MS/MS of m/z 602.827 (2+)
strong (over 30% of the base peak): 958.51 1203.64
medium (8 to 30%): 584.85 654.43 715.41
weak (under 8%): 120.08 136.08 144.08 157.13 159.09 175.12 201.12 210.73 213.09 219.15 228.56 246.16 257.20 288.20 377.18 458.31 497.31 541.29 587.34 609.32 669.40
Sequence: FVGWQEAVLR [0.99]
PTMs: none | Calculated mass: 1203.6400 Da | Backbone bonds with an ion: 6 of 9 | From protein: Leucine--tRNA ligase (CHLRE_06g293582v5, A0A2K3DQF5) | Position in protein: 337-346 | Order taken from the database: F1-V2, G3-W4, A7-V8
Explained peaks: 120.08 imm. F | 159.09 imm. W | 175.12 y1 | 219.15 a2 | 288.20 y2 | 458.31 y4 | 587.34 y5 | 715.41 y6 | 958.51 y8

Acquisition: The biological source of the sample is Chlamydomonas reinhardtii. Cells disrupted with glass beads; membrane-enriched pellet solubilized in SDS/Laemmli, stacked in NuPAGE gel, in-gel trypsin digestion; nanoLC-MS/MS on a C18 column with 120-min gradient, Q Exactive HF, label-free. Conditions of this sample: material: cells, membrane-enriched pellet; treatment: control (UV-B blocked); time: 16 h; medium: High Salt Medium. The proteins had been digested by trypsin. The instrument in this experiment was Q Exactive HF.